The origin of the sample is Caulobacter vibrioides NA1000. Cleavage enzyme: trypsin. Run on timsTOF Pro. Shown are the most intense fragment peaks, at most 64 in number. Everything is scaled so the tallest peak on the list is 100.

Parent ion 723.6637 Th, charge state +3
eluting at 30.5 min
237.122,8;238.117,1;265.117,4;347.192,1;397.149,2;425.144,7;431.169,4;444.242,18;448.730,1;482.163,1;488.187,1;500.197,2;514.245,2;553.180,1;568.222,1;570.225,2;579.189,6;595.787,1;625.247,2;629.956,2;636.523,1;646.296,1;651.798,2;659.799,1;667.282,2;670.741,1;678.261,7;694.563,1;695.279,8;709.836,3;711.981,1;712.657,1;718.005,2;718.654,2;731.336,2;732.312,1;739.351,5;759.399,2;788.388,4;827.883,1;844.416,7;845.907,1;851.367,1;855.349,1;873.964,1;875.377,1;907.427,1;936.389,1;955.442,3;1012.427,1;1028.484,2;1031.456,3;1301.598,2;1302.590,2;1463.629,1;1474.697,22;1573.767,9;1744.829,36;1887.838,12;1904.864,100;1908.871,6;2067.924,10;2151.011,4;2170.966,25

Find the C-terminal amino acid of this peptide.
Lysine, written K.

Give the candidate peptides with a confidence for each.
TYC[Carbamidomethyl]GNVGVQYMHISDPAEK
Probability: 99%

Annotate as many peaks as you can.
a2 at 237.122, b2 at 265.117, y3 at 347.192, a3 at 397.149, b3 at 425.144, internal-C[Carbamidomethyl]GNV at 431.169, y4 at 444.242, y8(2+) at 448.730, b4 at 482.163, y9(2+) at 514.245, b5-17 at 579.189, y10(2+) at 595.787, y6 at 646.296, y11(2+) at 659.799, a6 at 667.282, b6-17 at 678.261, b6 at 695.279, y7 at 759.399, y15(2+) at 844.416, b8 at 851.367, y11-17 at 1301.598, y11-17+i at 1302.590, y13 at 1474.697, y14 at 1573.767, y16 at 1744.829, y17-17 at 1887.838, y17 at 1904.864, y18 at 2067.924

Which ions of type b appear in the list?
b2, b3, b4, b6 and b8.

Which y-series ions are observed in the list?
y3, y4, y6, y7, y8, y9, y10, y11, y13, y14, y15, y16, y17 and y18.

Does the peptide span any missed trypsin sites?
None present.